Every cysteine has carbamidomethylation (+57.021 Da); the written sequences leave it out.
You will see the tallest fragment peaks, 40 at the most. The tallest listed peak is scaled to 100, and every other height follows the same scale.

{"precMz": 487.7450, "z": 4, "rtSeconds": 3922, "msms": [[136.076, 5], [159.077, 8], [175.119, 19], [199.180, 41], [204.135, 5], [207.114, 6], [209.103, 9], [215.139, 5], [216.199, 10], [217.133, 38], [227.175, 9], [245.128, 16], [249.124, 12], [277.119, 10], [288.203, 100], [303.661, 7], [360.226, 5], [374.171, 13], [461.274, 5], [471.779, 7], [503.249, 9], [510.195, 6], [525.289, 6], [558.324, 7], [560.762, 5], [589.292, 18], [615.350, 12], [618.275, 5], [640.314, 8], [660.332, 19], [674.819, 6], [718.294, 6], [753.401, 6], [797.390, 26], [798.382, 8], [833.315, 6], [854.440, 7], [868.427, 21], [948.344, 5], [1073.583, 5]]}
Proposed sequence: LLPFELDN(deam)HAHAGEDIR 98%
Precursor error: +1.2 ppm
Backbone bonds with an ion: 11 of 16
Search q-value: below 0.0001
Protein match: Aspartate--tRNA(Asp/Asn) ligase (aspS1, Q8DSG3)
Organism: Streptococcus mutans
Precursor neutral mass: 1946.951 Da
Assignments:
175.119  y1
288.203  y2
589.292  y5
660.332  y6
797.390  y7
868.427  y8
503.249  y9++
560.762  y10++
374.171  y10+++
618.275  y11++
674.819  y12++
227.175  b2
199.180  a2
209.103  int. HA
217.133  int. PF-CO
245.128  int. PF
249.124  int. FE-CO
277.119  int. FE

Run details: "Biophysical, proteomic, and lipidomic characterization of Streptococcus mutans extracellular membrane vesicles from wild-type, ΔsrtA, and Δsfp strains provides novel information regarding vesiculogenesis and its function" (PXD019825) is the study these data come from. The sample under study is from Streptococcus mutans serotype C. Experimental condition: material: cytoplasmic membrane; medium: Terleckyj defined medium; genotype: wild type. The protease here was trypsin. Tandem mass spectra were obtained on Q Exactive HF.